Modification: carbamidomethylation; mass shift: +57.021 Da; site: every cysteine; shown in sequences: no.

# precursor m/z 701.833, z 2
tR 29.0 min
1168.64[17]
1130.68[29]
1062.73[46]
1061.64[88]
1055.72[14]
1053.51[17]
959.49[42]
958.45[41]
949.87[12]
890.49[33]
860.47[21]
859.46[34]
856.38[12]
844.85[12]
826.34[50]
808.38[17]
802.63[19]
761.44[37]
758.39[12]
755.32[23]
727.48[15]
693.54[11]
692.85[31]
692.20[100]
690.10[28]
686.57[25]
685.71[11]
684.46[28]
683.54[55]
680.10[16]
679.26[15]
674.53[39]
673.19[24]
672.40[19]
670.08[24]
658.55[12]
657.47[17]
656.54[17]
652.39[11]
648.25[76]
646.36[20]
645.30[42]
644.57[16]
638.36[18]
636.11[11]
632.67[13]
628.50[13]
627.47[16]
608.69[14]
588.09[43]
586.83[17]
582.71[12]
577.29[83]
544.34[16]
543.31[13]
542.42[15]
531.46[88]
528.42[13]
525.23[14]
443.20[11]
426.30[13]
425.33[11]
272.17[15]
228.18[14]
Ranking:
  VSYYEIAPEGM[Oxidation]K: 99%
Modifications: oxidation on M11; Formula: C63H95N13O21S; Matched intensity: 22%; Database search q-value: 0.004; From protein: Uncharacterized protein YdfG (ydfG, P96684); Position in protein: 5-16; Measured neutral mass: 1401.651 Da
Assigned peaks:
1168.64[17] n/a
1130.68[29] n/a
1062.73[46] n/a
1061.64[88] n/a
1055.72[14] n/a
1053.51[17] y9+
959.49[42] n/a
958.45[41] n/a
949.87[12] n/a
890.49[33] y8+
860.47[21] n/a
859.46[34] n/a
856.38[12] n/a
844.85[12] n/a
826.34[50] b7+
808.38[17] b7-H2O+
802.63[19] n/a
761.44[37] y7+
758.39[12] n/a
755.32[23] b6+
727.48[15] n/a
693.54[11] n/a
692.85[31] p-H2O++
692.20[100] n/a
690.10[28] n/a
686.57[25] n/a
685.71[11] n/a
684.46[28] n/a
683.54[55] n/a
680.10[16] n/a
679.26[15] n/a
674.53[39] n/a
673.19[24] n/a
672.40[19] n/a
670.08[24] n/a
658.55[12] n/a
657.47[17] n/a
656.54[17] n/a
652.39[11] y11++
648.25[76] y6+
646.36[20] n/a
645.30[42] n/a
644.57[16] n/a
638.36[18] n/a
636.11[11] n/a
632.67[13] n/a
628.50[13] n/a
627.47[16] n/a
608.69[14] n/a
588.09[43] n/a
586.83[17] n/a
582.71[12] n/a
577.29[83] y5+
544.34[16] n/a
543.31[13] n/a
542.42[15] n/a
531.46[88] n/a
528.42[13] n/a
525.23[14] n/a
443.20[11] n/a
426.30[13] n/a
425.33[11] n/a
272.17[15] n/a
228.18[14] n/a

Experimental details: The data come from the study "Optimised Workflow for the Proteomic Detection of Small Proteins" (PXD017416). Species of origin: Bacillus subtilis subsp. subtilis str. 168. Peptides were generated by digestion with trypsin. Spectra were acquired by CID fragmentation. Expect fragment mass errors of up to 0.5 m/z.